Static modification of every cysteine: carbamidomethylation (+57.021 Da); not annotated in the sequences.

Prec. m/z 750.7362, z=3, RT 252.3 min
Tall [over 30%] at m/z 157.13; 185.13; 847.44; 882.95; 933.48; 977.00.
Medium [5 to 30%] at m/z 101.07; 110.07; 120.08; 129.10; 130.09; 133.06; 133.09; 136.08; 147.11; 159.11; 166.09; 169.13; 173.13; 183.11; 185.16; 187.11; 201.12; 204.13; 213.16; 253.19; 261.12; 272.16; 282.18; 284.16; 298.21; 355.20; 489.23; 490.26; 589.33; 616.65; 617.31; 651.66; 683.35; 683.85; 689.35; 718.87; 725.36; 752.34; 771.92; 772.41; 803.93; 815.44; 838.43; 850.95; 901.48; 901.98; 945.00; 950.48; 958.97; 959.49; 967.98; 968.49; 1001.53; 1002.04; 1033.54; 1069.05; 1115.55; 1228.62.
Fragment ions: 147.11 y1 +K, 204.13 y2 +G, 490.26 y5 +GTQ, 589.33 y6 +V, 1115.55 y10, 683.35 y12++ +HL, 718.87 y13++ +A, 803.93 y15++ +GL, 847.44 y16++ +S, 882.95 y17++ +A, 933.48 y18++ +T, 977.00 y19++ +S, 651.66 y19+++, 1033.54 y20++ +L, 1069.05 y21++ +A, 185.13 b2 +LA, 298.21 b3 +L, 129.10 y1-H2O, 130.09 y1-NH3, 187.11 y2-NH3, 771.92 y15-CH4SO++, 815.44 y16-CH4SO++, 838.43 y16-H2O++, 850.95 y17-CH4SO++, 901.48 y18-CH4SO++, 945.00 y19-CH4SO++, 967.98 y19-H2O++, 968.49 y19-NH3++, 157.13 a2, 173.13 int LS-CO, 183.11 int LS-H2O, 185.16 int IV-CO, 201.12 int LS, 213.16 int IV, 272.16 int ALS, 489.23 int M(ox)EIV, 101.07 immonium Q, 110.07 immonium H, 901.98 y18-CH4SO++ isotope
Top hit: LALSTASGLAHLHM(ox)EIVGTQGK (confident, 99%)
Modified residues: oxidation on M14 | Molecular formula: C97H164N28O31S | Precursor error: +1.3 ppm | Explained intensity: 75% | Cleavages seen: 14 of 21 | Neutral mass: 2249.187 Da | Order taken from the database: G8-L9, H11-L12, H13-I16, G18-Q20

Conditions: Sample organism: Homo sapiens. Proteins were proteolysed with trypsin. Note that fragmentation was by HCD.